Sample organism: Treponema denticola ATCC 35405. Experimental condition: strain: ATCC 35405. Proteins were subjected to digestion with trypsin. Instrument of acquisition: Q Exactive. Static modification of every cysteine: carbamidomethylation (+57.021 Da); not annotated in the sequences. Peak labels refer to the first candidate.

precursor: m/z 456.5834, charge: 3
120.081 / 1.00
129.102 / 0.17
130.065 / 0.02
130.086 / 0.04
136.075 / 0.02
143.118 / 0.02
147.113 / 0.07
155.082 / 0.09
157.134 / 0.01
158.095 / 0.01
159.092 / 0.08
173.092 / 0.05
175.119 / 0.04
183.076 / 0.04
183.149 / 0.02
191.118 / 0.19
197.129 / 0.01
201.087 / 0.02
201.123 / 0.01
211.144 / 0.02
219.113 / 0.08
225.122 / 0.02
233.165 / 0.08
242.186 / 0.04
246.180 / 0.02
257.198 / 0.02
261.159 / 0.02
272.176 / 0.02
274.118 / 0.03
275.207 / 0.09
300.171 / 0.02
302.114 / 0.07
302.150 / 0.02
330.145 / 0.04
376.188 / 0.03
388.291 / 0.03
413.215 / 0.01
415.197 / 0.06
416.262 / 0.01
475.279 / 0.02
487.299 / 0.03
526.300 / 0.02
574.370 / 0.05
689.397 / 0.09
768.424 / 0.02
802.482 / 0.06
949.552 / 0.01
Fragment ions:
147.113	y1
275.207	y2
388.291	y3
574.370	y4
689.397	y5
802.482	y6
949.552	y7
475.279	y7++
201.087	b2
129.102	y1-H2O
130.086	y1-NH3
257.198	y2-H2O
183.076	b2-H2O
330.145	b3-H2O
173.092	a2
191.118	internal AF-CO
219.113	internal AF
233.165	internal FI-CO
242.186	internal LK
261.159	internal FI
272.176	internal WL-CO
274.118	internal DW-CO
300.171	internal WL
302.114	internal DW
376.188	internal FID
415.197	internal IDW
120.081	F immonium
159.092	W immonium
Candidate sequences: {"EAFAFIDWLKK": "secure"}
Modifications: none; Chemical formula: C68H98N14O16; Calculated monoisotopic mass: 1366.7285 Da; Mass error: -0.1 ppm; Share of listed intensity explained: 86%; Backbone bonds with an ion: 8 of 10; Protein: 4-alpha-glucanotransferase (malQ, Q73JN0); Residues whose order the peaks leave open: E1-A2, F3-A4